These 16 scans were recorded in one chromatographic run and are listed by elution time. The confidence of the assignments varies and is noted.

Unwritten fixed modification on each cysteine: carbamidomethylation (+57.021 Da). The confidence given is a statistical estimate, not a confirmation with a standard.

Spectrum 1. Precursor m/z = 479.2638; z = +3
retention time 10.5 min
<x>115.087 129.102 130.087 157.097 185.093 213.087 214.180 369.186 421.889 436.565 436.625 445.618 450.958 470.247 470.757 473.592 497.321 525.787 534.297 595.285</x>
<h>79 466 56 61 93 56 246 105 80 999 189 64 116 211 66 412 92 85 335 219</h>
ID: [Gln->pyro-Glu]-QTRPETSRPRPK
P(correct): 0.85
Other candidates: none in contention
Marked peaks: y1-H2O = 129.102; y1-NH3 = 130.087; a2 = 185.093; b2 = 213.087; b3 = 369.186; p-NH3^3+ = 473.592; y4 = 497.321; y9-NH3^2+ = 525.787; y9^2+ = 534.297; b5 = 595.285

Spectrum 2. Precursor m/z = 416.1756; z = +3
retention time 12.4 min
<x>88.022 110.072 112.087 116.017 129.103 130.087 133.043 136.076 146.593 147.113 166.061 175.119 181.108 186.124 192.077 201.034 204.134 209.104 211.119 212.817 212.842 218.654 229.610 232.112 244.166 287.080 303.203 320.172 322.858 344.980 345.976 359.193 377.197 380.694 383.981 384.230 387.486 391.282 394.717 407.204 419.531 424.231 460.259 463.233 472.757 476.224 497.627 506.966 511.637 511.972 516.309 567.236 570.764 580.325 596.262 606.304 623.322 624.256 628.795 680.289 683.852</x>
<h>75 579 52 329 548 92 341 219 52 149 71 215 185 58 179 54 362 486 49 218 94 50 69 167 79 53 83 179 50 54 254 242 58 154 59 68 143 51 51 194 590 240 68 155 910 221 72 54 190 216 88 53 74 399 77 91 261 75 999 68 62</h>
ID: RYSCGCCVGK
P(correct): 0.90
Other candidates: none in contention
Marked peaks: immonium R-NH3 = 112.087; y1-H2O = 129.103; y1-NH3 = 130.087; immonium C(cam) = 133.043; immonium Y = 136.076; y1 = 147.113; y2-H2O = 186.124; y2 = 204.134; y3 = 303.203; b2 = 320.172; b3 = 407.204; y4 = 463.233; b4 = 567.236; a5 = 596.262; b5 = 624.256; y6 = 680.289

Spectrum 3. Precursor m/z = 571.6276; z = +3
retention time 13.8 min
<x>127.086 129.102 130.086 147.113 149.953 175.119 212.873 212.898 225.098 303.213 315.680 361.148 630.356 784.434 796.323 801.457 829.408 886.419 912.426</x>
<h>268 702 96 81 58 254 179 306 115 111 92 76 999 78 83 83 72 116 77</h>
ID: none found

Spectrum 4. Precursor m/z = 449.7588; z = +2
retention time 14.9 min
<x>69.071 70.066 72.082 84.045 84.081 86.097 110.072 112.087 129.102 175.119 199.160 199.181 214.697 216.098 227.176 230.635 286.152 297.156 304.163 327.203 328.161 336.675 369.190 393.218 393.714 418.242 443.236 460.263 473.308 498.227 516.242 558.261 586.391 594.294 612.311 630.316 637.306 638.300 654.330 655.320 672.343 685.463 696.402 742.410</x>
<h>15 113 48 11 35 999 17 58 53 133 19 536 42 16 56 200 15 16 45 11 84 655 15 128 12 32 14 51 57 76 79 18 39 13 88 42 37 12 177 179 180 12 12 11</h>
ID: IIPDRER
P(correct): 0.80
Other candidates: none in contention
Marked peaks: immonium P = 70.066; immonium E-H2O = 84.045; immonium L/I = 86.097; immonium R-NH3 = 112.087; y1 = 175.119; a2 = 199.181; b2 = 227.176; y2-H2O = 286.152; y2 = 304.163; y5-NH3^2+ = 328.161; y5^2+ = 336.675; PDR internal = 369.190; y6^2+ = 393.218; y3-NH3 = 443.236; y3 = 460.263; y4-NH3 = 558.261; y5-H2O = 654.330; y5-NH3 = 655.320; y5 = 672.343

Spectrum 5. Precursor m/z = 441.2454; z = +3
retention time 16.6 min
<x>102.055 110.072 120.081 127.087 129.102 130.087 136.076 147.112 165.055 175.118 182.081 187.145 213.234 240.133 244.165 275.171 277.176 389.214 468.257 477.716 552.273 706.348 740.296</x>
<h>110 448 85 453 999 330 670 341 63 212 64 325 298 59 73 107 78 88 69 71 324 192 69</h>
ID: no peptide assigned

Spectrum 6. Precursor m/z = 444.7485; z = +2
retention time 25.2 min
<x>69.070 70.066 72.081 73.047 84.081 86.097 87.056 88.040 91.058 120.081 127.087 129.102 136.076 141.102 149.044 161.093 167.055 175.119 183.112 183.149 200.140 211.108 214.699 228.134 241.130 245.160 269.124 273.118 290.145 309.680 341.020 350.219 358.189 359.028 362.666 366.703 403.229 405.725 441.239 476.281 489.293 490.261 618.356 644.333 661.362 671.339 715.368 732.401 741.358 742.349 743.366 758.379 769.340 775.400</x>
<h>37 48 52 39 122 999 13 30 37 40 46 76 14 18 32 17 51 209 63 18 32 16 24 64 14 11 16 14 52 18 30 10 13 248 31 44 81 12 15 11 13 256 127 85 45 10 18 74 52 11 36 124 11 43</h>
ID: ISERLDR
P(correct): 0.60
Other candidates: none in contention
Marked peaks: immonium L/I = 86.097; immonium D = 88.040; y1 = 175.119; b2-H2O = 183.112; y2-NH3 = 273.118; y2 = 290.145; y3 = 403.229; y5-NH3 = 671.339; y6-NH3 = 758.379; y6 = 775.400

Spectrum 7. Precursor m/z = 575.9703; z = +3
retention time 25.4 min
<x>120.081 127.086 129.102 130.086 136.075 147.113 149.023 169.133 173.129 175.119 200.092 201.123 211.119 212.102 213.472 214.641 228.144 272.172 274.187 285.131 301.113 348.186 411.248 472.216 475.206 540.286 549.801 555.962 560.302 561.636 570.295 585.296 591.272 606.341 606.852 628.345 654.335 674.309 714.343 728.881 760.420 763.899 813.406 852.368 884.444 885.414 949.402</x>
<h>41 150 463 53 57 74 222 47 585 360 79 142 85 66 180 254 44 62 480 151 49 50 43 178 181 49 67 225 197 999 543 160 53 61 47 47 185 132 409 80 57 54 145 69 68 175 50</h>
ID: no reliable match

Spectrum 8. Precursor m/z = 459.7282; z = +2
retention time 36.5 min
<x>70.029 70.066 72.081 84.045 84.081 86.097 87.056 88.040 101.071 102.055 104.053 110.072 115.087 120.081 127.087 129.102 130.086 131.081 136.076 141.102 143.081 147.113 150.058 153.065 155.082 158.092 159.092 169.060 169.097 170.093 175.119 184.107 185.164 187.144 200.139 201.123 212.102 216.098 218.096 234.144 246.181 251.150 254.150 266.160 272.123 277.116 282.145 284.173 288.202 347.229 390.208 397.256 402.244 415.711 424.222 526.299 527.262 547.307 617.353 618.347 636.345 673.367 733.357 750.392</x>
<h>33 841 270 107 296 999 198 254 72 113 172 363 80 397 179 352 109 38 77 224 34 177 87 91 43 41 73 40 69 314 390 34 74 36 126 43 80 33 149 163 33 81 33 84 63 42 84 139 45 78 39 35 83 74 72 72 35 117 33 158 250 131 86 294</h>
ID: NMFELHK
P(correct): 0.90
Other candidates: none in contention
Marked peaks: immonium E-H2O = 84.045; immonium K-NH3 = 84.081; immonium L/I = 86.097; a1 = 87.056; immonium E = 102.055; immonium M = 104.053; immonium H = 110.072; immonium F = 120.081; y1-H2O = 129.102; y1-NH3 = 130.086; y1 = 147.113; a2 = 218.096; y2-H2O = 266.160; y2 = 284.173; y3 = 397.256; y4 = 526.299; FELH internal = 527.262; y5 = 673.367

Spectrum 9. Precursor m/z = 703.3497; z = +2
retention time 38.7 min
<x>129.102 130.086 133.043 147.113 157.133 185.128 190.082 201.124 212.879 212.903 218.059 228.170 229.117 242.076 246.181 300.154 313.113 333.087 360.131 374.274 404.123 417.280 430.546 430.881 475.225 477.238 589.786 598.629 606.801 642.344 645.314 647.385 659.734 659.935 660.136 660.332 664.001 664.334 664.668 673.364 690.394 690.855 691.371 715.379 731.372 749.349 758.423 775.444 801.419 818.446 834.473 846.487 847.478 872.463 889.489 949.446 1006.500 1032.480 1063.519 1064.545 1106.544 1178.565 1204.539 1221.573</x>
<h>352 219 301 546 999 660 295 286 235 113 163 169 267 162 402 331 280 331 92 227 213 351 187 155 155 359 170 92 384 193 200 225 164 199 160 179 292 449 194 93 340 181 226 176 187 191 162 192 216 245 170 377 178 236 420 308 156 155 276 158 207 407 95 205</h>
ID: not identified

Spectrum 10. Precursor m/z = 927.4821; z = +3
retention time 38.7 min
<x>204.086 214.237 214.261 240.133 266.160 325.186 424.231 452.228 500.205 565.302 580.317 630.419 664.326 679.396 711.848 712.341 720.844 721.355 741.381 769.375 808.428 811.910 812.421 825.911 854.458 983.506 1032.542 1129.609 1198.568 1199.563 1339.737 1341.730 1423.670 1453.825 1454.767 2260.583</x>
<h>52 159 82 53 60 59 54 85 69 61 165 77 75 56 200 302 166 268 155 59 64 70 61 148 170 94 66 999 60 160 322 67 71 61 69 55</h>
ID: no confident match

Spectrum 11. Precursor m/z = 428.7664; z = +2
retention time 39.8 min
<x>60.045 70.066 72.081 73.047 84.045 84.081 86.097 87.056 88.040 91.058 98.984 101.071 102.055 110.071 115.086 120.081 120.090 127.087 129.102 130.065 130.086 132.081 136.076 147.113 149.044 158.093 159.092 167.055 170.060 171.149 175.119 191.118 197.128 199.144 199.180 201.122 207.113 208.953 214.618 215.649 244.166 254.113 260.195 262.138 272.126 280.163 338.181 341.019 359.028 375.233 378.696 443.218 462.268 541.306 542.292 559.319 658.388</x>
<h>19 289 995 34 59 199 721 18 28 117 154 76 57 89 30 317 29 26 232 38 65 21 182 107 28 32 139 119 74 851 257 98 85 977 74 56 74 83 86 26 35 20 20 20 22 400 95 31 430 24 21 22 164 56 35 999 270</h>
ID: not identified

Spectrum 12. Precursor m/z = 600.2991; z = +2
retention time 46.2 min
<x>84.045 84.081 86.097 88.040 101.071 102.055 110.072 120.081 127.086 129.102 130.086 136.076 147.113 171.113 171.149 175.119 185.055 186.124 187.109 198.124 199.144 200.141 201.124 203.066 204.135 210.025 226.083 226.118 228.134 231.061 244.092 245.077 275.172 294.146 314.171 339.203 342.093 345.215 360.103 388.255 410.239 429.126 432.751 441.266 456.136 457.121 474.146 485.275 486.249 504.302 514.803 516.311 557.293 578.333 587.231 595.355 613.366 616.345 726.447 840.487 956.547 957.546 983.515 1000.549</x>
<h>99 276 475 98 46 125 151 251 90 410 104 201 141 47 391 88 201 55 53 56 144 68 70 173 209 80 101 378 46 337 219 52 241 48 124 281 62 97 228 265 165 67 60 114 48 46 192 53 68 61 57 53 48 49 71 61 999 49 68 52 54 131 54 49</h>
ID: no reliable match

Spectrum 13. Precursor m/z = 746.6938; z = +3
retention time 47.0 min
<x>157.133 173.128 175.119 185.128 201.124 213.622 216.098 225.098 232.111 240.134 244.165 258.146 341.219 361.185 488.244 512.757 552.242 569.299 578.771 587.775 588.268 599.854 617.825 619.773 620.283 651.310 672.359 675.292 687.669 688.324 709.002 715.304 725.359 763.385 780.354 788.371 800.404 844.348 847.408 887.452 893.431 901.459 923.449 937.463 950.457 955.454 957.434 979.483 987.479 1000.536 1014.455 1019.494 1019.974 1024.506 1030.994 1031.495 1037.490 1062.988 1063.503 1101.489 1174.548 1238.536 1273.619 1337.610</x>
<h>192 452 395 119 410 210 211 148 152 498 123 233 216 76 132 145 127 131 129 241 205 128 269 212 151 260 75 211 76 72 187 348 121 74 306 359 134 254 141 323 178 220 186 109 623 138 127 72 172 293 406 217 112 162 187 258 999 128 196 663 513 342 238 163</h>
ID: ISGASEKDIVHSGLEYTM[Oxidation]ER
P(correct): 0.99
Other candidates: none in contention
Marked peaks: a2 = 173.128; y1 = 175.119; b2 = 201.124; SGA internal = 216.098; HS internal = 225.098; b3-H2O = 240.134; b3 = 258.146; y4-CH4SO = 488.244; y4 = 552.242; b11^2+ = 569.299; y10-CH4SO^2+ = 587.775; y10^2+ = 619.773; y5-CH4SO = 651.310; y19^3+ = 709.002; y5 = 715.304; p-CH4SO^3+ = 725.359; y6-CH4SO = 780.354; b8 = 788.371; y6 = 844.348; y14^2+ = 847.408; y7-CH4SO = 893.431; b9 = 901.459; y16-CH4SO^2+ = 923.449; y8-CH4SO = 950.457; y16^2+ = 955.454; y7 = 957.434; y18-CH4SO^2+ = 987.479; b10 = 1000.536; y8 = 1014.455; y18^2+ = 1019.494; y19-CH4SO^2+ = 1030.994; y19-CH4SO^2+ isotope = 1031.495; y9-CH4SO = 1037.490; y19^2+ = 1062.988; y9 = 1101.489; y10-CH4SO = 1174.548; y10 = 1238.536; y11-CH4SO = 1273.619; y11 = 1337.610

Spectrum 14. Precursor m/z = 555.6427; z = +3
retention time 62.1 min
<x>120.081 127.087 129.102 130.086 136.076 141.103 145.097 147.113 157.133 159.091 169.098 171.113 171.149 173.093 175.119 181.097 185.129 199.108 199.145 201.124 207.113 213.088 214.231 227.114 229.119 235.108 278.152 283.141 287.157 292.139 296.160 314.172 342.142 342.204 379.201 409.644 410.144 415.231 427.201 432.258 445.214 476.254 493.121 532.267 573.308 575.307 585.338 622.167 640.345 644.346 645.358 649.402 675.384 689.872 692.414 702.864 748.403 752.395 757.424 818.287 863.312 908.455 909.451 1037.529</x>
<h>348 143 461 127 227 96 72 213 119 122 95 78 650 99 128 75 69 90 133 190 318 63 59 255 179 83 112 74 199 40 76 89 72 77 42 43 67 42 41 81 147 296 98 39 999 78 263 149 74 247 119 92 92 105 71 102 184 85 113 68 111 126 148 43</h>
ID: not identified

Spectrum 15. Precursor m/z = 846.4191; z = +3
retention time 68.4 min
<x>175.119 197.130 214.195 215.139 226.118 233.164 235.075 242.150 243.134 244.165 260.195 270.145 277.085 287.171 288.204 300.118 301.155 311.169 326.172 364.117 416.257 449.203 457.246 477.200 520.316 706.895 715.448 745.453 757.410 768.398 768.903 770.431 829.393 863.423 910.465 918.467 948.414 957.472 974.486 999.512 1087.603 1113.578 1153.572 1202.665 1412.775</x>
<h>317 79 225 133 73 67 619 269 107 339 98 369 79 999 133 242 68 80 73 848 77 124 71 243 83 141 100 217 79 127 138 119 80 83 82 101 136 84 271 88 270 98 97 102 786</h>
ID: SM[Oxidation]EILEGM[Oxidation]TTPLDLNDRESLLK
P(correct): 0.90
Other candidates: none in contention
Marked peaks: b2 = 235.075; y2 = 260.195; b3-CH4SO = 300.118; PLD internal = 326.172; b3 = 364.117; a4 = 449.203; b4 = 477.200; y12^2+ = 706.895; y6 = 745.453; y13^2+ = 757.410; y20^3+ = 768.398; y17^2+ = 974.486; y9 = 1087.603; y12 = 1412.775

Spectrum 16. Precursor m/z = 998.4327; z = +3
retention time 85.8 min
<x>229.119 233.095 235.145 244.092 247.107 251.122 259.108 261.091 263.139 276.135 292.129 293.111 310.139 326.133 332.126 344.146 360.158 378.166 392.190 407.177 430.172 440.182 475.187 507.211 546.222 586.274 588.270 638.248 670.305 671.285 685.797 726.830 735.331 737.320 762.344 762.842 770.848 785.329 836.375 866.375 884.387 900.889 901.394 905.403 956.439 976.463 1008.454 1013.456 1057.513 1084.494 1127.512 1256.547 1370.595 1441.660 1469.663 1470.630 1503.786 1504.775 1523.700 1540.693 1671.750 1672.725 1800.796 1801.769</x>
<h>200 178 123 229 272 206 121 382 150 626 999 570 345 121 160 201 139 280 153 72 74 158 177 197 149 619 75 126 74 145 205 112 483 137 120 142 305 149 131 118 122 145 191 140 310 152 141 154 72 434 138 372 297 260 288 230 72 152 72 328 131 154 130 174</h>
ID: NEWRPSWQGDNVAMEVDYVEMFQY
P(correct): 0.99
Other candidates: none in contention
Marked peaks: EV internal = 229.119; ME-CO internal = 233.095; YV-CO internal = 235.145; b2 = 244.092; ME internal = 261.091; YV internal = 263.139; FQ internal = 276.135; y2-H2O = 292.129; y2-NH3 = 293.111; y2 = 310.139; EVD-H2O internal = 326.133; AME internal = 332.126; EVD internal = 344.146; MEV internal = 360.158; VDY internal = 378.166; MFQ internal = 407.177; b3 = 430.172; y3-NH3 = 440.182; MEVD internal = 475.187; EVDY internal = 507.211; b4 = 586.274; b11^2+ = 685.797; b12^2+ = 735.331; b13-NH3^2+ = 762.344; b13-NH3^2+ isotope = 762.842; b13^2+ = 770.848; b14^2+ = 836.375; b15^2+ = 900.889; b15^2+ isotope = 901.394; b7 = 956.439; b8 = 1084.494; b10 = 1256.547; b11 = 1370.595; a12 = 1441.660; b12 = 1469.663; b13 = 1540.693; b14 = 1671.750; b15 = 1800.796

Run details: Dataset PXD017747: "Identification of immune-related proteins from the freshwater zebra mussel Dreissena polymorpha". The material is from Dreissena polymorpha. Digest: trypsin. Instrument: Q Exactive HF.